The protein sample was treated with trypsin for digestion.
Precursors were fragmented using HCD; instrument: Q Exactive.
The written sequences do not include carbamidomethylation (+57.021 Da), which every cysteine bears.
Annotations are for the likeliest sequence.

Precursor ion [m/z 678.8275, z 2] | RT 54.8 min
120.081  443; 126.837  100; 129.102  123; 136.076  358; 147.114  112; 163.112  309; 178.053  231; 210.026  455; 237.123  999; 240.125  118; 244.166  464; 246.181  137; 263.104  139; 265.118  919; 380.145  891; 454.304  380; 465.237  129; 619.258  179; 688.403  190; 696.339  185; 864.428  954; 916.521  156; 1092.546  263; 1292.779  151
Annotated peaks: 147.114 y1 | 246.181 y2 | 696.339 y6 | 864.428 y8 | 1092.546 y10 | 265.118 b2 | 380.145 b3 | 129.102 y1-H2O | 237.123 a2 | 619.258 internal PAMFGD | 120.081 imm(F) | 136.076 imm(Y)
Proposed peptides:
1. TYDLPAMFGDVK	99%
Modified residues: none | Chemical formula: C62H93N13O19S | Monoisotopic mass: 1355.6431 Da | Mass error: -2.0 ppm | Share of listed intensity explained: 66% | Backbone bonds with an ion: 6 of 11